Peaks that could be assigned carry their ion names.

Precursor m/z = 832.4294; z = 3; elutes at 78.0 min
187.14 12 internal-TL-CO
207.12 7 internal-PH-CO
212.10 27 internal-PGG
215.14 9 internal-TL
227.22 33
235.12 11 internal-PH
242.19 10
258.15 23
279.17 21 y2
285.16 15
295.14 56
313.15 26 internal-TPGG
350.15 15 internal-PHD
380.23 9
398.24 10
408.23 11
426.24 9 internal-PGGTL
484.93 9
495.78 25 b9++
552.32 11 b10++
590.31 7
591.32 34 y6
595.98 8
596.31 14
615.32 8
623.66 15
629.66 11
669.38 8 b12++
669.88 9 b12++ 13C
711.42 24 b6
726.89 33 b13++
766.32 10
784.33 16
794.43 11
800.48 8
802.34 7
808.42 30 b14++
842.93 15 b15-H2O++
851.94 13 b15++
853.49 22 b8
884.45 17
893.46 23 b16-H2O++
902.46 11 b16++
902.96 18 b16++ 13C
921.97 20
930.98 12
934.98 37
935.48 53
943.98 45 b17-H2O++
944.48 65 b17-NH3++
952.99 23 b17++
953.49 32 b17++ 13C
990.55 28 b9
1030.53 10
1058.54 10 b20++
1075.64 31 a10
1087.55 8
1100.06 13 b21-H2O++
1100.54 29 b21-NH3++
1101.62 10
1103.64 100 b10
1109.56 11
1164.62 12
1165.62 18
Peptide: RVILNDAAHLPHDYSTTPGGTLF 99%
Calculated monoisotopic mass: 2494.2605 Da
Error: +2.4 ppm
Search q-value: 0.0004
Protein match: Eukaryotic translation initiation factor 4E-binding protein 1 (eif4ebp1, Q6PFS8)
Residues: 18-40
Stretches of unproven order: R1-D6, P11-H12, P18-G20, L22-F23

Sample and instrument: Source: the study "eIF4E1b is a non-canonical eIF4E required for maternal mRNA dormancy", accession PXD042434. In terms of species, the sample is from Danio rerio. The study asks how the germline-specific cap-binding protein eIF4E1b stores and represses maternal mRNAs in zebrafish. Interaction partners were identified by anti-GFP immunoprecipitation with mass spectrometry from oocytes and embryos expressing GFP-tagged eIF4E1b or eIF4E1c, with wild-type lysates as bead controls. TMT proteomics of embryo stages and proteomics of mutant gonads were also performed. Proteins were cut into peptides with trypsin. Fragmentation by HCD.